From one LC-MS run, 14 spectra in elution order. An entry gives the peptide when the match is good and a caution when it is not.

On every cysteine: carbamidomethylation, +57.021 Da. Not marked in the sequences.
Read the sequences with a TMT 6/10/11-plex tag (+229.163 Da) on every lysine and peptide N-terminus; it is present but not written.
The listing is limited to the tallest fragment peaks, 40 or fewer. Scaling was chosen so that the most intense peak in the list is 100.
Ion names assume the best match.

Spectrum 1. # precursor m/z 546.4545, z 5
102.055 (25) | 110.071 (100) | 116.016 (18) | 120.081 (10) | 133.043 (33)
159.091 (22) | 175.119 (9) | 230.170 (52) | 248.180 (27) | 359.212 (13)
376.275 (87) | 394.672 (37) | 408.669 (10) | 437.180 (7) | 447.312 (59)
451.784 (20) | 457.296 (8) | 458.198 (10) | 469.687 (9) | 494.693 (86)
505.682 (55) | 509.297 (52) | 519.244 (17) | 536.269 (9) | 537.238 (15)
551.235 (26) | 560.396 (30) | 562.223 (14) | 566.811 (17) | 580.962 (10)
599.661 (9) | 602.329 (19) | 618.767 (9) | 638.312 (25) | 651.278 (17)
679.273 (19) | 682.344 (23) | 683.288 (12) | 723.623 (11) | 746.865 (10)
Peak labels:
376.28  y(1) +K
447.31  y(2) +A
560.40  y(3) +L
451.78  y(6)^2+ +RAD
509.30  y(7)^2+ +D
566.81  y(8)^2+ +D
602.33  y(9)^2+ +A
682.34  y(10)^2+ +C
746.87  y(11)^2+ +E
638.31  y(15)^3+
359.21  b(1) +E
519.24  b(2) +C
679.27  b(3) +C
408.67  b(4)^2+ +H
437.18  b(5)^2+ +G
505.68  b(6)^2+ +D[+21.9819]
562.22  b(7)^2+ +L
618.77  b(8)^2+ +L
683.29  b(9)^2+ +E
723.62  b(16)^3+
651.28  a(3)
458.20  internal-ADDR
102.06  Imm-E
110.07  Imm-H
133.04  Imm-C(cam)
230.17  tag ion
Leading candidate: ECCHGDLLECADDRADLAK with a sodium ion in place of a proton (+21.982 Da) (unlocalised) (prob. 90%)

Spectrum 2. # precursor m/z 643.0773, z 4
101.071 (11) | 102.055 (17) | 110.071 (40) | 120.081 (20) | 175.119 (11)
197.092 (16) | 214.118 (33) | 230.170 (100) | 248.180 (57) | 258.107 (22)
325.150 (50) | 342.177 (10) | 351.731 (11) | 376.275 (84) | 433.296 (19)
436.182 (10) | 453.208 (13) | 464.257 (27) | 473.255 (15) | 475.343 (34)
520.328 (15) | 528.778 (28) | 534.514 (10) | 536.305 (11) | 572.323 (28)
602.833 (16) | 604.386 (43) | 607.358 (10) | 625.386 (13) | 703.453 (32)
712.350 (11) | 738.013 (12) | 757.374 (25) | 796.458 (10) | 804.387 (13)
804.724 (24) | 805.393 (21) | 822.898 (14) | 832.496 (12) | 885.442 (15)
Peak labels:
376.28  y(1) +K
433.30  y(2) +G
520.33  y(3) +S
607.36  y(4) +S
528.78  y(8)^2+
757.37  b(11)^2+
101.07  Imm-Q
102.06  Imm-E
230.17  tag ion
Leading candidate: QAQQERDELADEIANSSGK with a sodium ion in place of a proton (+21.982 Da) (unlocalised) (prob. 40%)

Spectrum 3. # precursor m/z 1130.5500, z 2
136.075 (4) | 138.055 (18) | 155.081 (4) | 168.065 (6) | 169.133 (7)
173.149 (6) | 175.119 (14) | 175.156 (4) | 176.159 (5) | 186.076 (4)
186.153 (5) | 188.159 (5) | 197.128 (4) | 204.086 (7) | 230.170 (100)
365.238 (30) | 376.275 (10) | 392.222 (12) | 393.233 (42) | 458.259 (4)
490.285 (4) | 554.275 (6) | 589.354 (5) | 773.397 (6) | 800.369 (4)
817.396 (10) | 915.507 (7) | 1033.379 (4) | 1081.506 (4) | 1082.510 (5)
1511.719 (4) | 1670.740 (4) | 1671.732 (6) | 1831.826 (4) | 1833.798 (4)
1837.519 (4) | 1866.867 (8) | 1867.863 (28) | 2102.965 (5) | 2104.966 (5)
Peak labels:
175.12  y(1) +R
817.40  y(7)
1081.51  y(9) +TY
393.23  b(1) +Y
490.29  b(2) +P
589.35  b(3) +V
800.37  y(7)-NH3
365.24  a(1)
136.08  Imm-Y
230.17  tag ion
1082.51  y(9) M+1
Leading candidate: YPVCGSNGITYPSGCQLR via the M+2 peak (prob. 80%) or YPVCGSN[+0.9840]GITYPSGCQLR via the M+1 peak (prob. 10%)
The 1 Da shift has two readings: isotope or deamidation.
Species: Mus musculus

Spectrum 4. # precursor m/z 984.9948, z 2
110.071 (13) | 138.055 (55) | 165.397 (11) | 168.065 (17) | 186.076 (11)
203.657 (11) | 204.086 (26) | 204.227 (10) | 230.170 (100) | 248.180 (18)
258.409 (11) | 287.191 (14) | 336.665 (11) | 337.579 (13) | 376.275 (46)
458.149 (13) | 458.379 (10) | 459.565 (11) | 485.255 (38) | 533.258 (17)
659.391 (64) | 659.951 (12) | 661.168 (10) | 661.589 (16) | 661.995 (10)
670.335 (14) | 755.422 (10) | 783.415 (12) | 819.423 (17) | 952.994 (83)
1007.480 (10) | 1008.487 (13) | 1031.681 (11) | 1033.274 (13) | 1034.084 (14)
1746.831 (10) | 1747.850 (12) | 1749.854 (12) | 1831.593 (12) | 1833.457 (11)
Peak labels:
376.28  y(1) +K
659.39  y(4) +PGE
819.42  y(5) +C
287.19  b(1) +G
533.26  b(3) +MD
230.17  tag ion
Leading candidate: GMDQGLLGM[+15.9949]CPGEK via the M+2 peak (prob. 65%) or GM[+15.9949]DQGLLGMCPGEK via the M+2 peak (prob. 10%)
The site of the modification is ambiguous.

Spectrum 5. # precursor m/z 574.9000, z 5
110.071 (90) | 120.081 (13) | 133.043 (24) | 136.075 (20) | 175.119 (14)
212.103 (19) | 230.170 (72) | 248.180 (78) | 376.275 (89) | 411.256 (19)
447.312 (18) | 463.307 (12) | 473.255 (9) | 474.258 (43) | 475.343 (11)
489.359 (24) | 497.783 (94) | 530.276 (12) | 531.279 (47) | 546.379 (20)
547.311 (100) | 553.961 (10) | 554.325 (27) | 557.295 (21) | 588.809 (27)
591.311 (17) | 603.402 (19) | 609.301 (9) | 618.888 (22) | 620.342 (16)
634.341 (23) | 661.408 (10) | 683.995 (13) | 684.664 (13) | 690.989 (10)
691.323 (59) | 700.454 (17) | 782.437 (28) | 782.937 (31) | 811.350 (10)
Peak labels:
376.28  y(1) +K
489.36  y(2) +I
603.40  y(3) +N
700.45  y(4) +P
591.31  y(8)^2+
497.78  b(4)^2+
554.33  b(5)^2+ +I
634.34  b(6)^2+ +C
691.32  b(13)^3+
110.07  Imm-H
133.04  Imm-C(cam)
136.08  Imm-Y
230.17  tag ion
Leading candidate: KYEDICPSTHNMDVPNIK plus a sodium ion in place of a proton (+21.982 Da), site not determined (prob. 90%)

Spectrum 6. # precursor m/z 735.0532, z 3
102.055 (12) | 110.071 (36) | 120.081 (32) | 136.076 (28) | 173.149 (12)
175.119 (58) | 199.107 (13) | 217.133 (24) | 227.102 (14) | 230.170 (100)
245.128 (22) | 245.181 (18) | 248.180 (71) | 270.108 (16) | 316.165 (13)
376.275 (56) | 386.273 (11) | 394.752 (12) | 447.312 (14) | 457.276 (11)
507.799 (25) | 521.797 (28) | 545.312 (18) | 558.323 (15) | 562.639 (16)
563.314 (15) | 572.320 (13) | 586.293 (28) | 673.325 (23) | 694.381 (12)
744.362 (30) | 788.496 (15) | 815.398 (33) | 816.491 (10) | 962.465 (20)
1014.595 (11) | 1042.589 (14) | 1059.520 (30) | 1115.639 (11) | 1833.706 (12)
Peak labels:
175.12  y(1) +R
586.29  y(6)
673.33  y(7) +S
744.36  y(8) +A
815.40  y(9) +A
962.47  y(10) +F
1059.52  y(11) +P
386.27  b(1) +R
816.49  b(5)
457.28  b(6)^2+ +P
1042.59  b(7) +E
521.80  b(7)^2+
572.32  b(8)^2+ +T
694.38  b(10)^2+ +PF
563.31  b(8)-H2O^2+
788.50  a(5)
1014.60  a(7)
199.11  internal-TP
217.13  internal-FP-CO
227.10  internal-PE
245.13  internal-FP
316.17  internal-PFA
102.06  Imm-E
120.08  Imm-F
230.17  tag ion
Leading candidate: RPVSFPETPFAASPAGADR via the M+1 peak (prob. 99%)
Species: Mus musculus

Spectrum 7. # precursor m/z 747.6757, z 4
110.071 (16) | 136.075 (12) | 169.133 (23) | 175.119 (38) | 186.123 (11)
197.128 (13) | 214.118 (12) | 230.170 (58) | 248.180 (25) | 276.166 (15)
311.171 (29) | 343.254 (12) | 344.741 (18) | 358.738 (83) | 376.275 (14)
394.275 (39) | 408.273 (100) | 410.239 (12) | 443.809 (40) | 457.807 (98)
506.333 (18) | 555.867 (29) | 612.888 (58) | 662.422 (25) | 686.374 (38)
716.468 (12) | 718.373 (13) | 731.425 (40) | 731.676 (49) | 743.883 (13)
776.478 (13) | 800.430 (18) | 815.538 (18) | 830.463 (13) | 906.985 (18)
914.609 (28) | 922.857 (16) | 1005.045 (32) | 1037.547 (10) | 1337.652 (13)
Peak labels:
175.12  y(1) +R
718.37  y(10)^2+
716.47  b(2) +KE
358.74  b(2)^2+
815.54  b(3) +V
408.27  b(3)^2+
914.61  b(4) +V
457.81  b(4)^2+
506.33  b(5)^2+ +P
555.87  b(6)^2+ +V
612.89  b(7)^2+ +N
662.42  b(8)^2+ +V
776.48  b(10)^2+ +LD
686.37  y(10)-CH4SO^2+
731.43  p-CH4SO^4+
169.13  internal-VP-CO
186.12  internal-VN-CO
197.13  internal-VP
214.12  internal-VN
311.17  internal-PVN
410.24  internal-VPVN
230.17  tag ion
731.68  p-CH4SO^4+ M+1
Leading candidate: KEVVPVNVLDAQEEM[+15.9949]KEVAR via the M+1 peak (prob. 90%)
Species: Mus musculus

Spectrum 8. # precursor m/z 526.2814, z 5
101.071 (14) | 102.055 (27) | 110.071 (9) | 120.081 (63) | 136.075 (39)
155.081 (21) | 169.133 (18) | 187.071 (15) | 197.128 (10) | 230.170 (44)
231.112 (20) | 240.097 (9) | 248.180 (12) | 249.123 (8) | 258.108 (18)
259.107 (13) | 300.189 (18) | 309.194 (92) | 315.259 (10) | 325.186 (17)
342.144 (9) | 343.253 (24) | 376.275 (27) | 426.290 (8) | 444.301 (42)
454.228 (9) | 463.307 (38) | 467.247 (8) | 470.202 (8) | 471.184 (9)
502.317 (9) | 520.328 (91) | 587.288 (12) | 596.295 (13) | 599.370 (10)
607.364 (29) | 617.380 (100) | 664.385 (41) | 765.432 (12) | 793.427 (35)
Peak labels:
376.28  y(1) +K
463.31  y(2) +S
520.33  y(3) +G
617.38  y(4) +P
309.19  y(4)^2+
343.25  b(1) +I
444.30  b(2) +T
607.36  b(3) +Y
664.39  b(4) +G
793.43  b(5) +E
502.32  y(3)-H2O
599.37  y(4)-H2O
300.19  y(4)-H2O^2+
426.29  b(2)-H2O
315.26  a(1)
765.43  a(5)
155.08  internal-PG
169.13  internal-PV-CO
187.07  internal-GE
197.13  internal-PV
231.11  internal-FT-H2O
240.10  internal-QE-H2O
249.12  internal-FT
258.11  internal-QE
325.19  internal-PVQ
454.23  internal-PVQE
101.07  Imm-Q
102.06  Imm-E
120.08  Imm-F
136.08  Imm-Y
230.17  tag ion
Leading candidate: ITYGETGGNSPVQEFTVPGSK via the M+1 peak (prob. 90%)
Species: Mus musculus

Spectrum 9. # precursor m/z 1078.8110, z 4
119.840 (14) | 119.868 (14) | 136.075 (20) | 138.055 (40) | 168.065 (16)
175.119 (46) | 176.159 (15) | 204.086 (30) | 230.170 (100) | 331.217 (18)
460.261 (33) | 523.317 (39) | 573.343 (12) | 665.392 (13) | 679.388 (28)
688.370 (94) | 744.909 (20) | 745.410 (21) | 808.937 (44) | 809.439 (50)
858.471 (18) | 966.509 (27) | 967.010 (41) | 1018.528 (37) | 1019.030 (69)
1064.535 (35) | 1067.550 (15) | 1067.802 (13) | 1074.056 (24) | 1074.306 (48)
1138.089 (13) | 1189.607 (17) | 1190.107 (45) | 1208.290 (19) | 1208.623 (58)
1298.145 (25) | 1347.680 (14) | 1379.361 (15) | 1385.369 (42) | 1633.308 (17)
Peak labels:
175.12  y(1) +R
1064.54  y(10)
1018.53  y(18)^2+
1189.61  y(21)^2+ +VQD
331.22  b(1) +T
460.26  b(2) +E
573.34  b(3) +I
688.37  b(4) +D
523.32  b(5)^2+ +K
679.39  b(8)^2+ +PSQ
744.91  b(9)^2+ +M
808.94  b(10)^2+ +Q
858.47  b(11)^2+ +V
966.51  b(13)^2+ +TD
136.08  Imm-Y
230.17  tag ion
745.41  b(9)^2+ M+1
809.44  b(10)^2+ M+1
967.01  b(13)^2+ M+1
1019.03  y(18)^2+ M+1
1190.11  y(21)^2+ M+1
Leading candidate: TEIDKPSQMQVTDVQDNSISVRW[+15.9949]LPSTSPVTGYR via the M+3 peak (prob. 85%)
Species: Mus musculus

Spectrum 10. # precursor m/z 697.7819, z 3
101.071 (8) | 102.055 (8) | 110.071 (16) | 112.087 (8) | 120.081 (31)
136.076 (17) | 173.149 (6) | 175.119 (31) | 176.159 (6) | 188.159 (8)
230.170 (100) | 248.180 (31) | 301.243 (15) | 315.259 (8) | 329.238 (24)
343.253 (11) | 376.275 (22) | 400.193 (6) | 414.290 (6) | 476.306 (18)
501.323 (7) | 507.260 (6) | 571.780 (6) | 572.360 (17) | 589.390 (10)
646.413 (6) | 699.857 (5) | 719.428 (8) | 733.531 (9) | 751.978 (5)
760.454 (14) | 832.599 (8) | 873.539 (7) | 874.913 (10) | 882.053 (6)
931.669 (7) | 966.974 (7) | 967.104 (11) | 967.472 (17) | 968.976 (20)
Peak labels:
376.28  y(1) +K
733.53  y(2) +K
832.60  y(3) +V
931.67  y(4) +V
501.32  y(10)^3+
329.24  b(1) +V
476.31  b(2) +F
589.39  b(3) +I
646.41  b(4) +G
760.45  b(5) +N
873.54  b(6) +L
301.24  a(1)
120.08  Imm-F
230.17  tag ion
Leading candidate: VFIGNLNTAVVKK via the M+1 peak (prob. 98%)
Species: Mus musculus

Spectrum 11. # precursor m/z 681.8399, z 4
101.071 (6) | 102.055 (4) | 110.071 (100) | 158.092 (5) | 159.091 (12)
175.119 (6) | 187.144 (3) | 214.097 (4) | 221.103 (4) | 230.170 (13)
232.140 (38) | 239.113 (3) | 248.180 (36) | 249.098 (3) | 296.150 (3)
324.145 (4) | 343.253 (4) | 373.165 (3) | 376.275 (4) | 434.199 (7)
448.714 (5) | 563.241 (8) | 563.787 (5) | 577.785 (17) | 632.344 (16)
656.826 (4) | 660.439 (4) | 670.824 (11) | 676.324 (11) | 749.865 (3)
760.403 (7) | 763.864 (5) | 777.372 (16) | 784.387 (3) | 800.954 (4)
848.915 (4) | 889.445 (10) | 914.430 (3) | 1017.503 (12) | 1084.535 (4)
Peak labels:
175.12  y(1) +R
232.14  y(2) +G
434.20  y(4) +SD
563.24  y(5) +E
676.32  y(6) +L
777.37  y(7) +T
914.43  y(8) +H
1084.54  y(10) +GL
343.25  b(1) +L
632.34  b(4) +SSD
760.40  b(5) +Q
889.45  b(6) +E
1017.50  b(7) +Q
577.79  b(8)^2+ +H
670.82  b(9)^2+ +W
763.86  b(10)^2+ +W
848.92  b(12)^2+ +IG
158.09  y(1)-NH3
448.71  y(8)-H2O^2+
221.10  internal-HT-H2O
239.11  internal-HT
296.15  internal-HW-CO
324.15  internal-HW
373.17  internal-WW
101.07  Imm-Q
102.06  Imm-E
110.07  Imm-H
159.09  Imm-W
230.17  tag ion
Leading candidate: LSSDQEQHWWIGLHTLESDGR via the M+1 peak (prob. 99%)
Species: Mus musculus

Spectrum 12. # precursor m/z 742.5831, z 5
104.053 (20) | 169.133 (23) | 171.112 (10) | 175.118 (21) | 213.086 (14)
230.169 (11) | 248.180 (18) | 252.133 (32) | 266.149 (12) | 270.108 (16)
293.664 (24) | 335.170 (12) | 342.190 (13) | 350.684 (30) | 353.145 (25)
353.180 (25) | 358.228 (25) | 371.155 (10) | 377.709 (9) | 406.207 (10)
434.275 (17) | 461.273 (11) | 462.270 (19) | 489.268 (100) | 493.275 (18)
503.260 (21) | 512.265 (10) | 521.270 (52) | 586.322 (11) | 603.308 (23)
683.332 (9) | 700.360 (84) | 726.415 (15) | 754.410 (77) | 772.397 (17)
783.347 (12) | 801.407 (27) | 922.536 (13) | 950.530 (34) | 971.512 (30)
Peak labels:
175.12  y(1) +R
603.31  y(5)
700.36  y(6) +P
350.68  y(6)^2+
801.41  y(7) +T
971.51  y(9) +GL
358.23  b(2) +GA
489.27  b(3) +M
586.32  b(4) +P
754.41  b(6) +PA
950.53  b(8) +PV
683.33  y(6)-NH3
461.27  a(3)
726.42  a(6)
922.54  a(8)
171.11  internal-LG
213.09  internal-PD
252.13  internal-PPG
266.15  internal-PPA
270.11  internal-PDG
353.18  internal-PPGT
371.16  internal-PDGT
462.27  internal-PPAPV
521.27  internal-PPGTPA
104.05  Imm-M
230.17  tag ion
Leading candidate: GAMPPAPVPPGTPAPPGPATMMPDGTLGLTPPTTER via the M+2 peak (prob. 90%)
Species: Mus musculus

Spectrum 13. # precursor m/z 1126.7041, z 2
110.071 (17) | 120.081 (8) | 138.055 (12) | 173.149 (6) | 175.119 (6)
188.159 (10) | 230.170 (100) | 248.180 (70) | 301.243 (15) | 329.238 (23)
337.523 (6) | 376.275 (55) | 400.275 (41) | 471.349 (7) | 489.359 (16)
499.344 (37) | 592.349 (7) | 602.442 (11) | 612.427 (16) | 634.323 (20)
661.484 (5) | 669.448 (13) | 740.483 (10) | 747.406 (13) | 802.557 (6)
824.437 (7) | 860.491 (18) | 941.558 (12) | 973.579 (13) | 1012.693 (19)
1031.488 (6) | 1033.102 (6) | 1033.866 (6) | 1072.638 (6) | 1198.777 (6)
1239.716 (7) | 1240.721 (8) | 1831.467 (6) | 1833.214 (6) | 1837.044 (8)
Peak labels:
376.28  y(1) +K
489.36  y(2) +L
602.44  y(3) +L
802.56  y(5) +SL
1012.69  y(7) +PL
329.24  b(1) +V
400.28  b(2) +A
499.34  b(3) +V
612.43  b(4) +L
669.45  b(5) +G
740.48  b(6) +A
941.56  b(9) +SGG
301.24  a(1)
471.35  a(3)
230.17  tag ion
Leading candidate: VAVLGASGGIGQ[+0.9840]PLSLLLK (prob. 80%) or VAVLGASGGIGQPLSLLLK via the M+1 peak (prob. 20%)
The 1 Da shift has two readings: isotope or deamidation.
Species: Mus musculus

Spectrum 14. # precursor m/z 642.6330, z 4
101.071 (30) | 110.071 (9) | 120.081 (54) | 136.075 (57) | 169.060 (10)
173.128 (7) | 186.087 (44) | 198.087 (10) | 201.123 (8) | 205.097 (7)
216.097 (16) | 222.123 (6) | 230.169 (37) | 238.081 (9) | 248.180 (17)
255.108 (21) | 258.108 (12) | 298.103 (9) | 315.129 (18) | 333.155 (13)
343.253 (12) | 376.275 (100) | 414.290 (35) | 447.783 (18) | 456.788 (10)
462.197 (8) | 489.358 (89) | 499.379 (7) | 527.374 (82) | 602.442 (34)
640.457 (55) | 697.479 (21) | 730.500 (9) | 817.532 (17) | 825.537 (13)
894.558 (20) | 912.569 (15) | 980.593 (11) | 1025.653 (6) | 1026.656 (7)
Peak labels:
376.28  y(1) +K
489.36  y(2) +L
602.44  y(3) +L
730.50  y(4) +Q
817.53  y(5) +S
980.59  y(6) +Y
343.25  b(1) +L
414.29  b(2) +A
527.37  b(3) +L
640.46  b(4) +I
697.48  b(5) +G
825.54  b(6) +Q
912.57  b(7) +S
1025.65  b(8) +L
894.56  b(7)-H2O
499.38  a(3)
173.13  internal-SL-CO
186.09  internal-GQ
198.09  internal-QS-H2O
201.12  internal-SL
205.10  internal-FG
216.10  internal-QS
258.11  internal-QE
315.13  internal-GQE
333.16  internal-FGQ
462.20  internal-FGQE
101.07  Imm-Q
120.08  Imm-F
136.08  Imm-Y
230.17  tag ion
1026.66  b(8) M+1
Leading candidate: LALIGQSLFGQEVYSQLLK via the M+2 peak (prob. 99%)
Species: Mus musculus

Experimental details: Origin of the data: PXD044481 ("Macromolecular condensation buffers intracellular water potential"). The sample was sourced from Mus musculus. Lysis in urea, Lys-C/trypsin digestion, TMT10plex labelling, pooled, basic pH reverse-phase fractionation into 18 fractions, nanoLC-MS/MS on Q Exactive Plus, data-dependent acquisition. Sample conditions: material: primary lung fibroblasts; tmt channels: control, hypoosmotic, hyperosmotic, low temperature, high temperature (duplicates) mixed in one run. The protease here was trypsin. The spectra were recorded with HCD fragmentation.